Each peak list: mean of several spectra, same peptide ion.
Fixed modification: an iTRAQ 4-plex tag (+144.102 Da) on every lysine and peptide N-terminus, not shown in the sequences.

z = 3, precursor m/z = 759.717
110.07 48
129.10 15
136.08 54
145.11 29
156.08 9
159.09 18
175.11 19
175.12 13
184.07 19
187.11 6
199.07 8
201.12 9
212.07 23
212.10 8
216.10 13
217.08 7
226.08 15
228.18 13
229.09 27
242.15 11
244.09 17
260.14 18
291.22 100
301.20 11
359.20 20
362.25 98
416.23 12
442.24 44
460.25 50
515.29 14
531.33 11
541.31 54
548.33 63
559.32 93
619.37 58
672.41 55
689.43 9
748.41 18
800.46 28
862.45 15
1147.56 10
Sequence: DVTVLQNTDGNNNEAWAK, 99%
Monoisotopic mass: 2276.1277 Da
Interpreted peaks: 145.11 = cleaved tag, 159.09 = W immonium, 199.07 = TD-H2O internal, 201.12 = VT internal, 216.10 = NT internal, 217.08 = TD internal, 226.08 = NE-H2O internal, 229.09 = NN internal, 242.15 = LQ internal, 244.09 = NE internal, 260.14 = b1, 291.22 = y1, 359.20 = b2, 362.25 = y2, 442.24 = b3-H2O, 460.25 = b3, 531.33 = a4, 541.31 = b4-H2O, 548.33 = y3, 559.32 = b4, 619.37 = y4, 672.41 = b5, 748.41 = y5, 800.46 = b6, 862.45 = y6, 1147.56 = y9

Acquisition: The sample was prepared from Plasmodium falciparum. These are HCD spectra.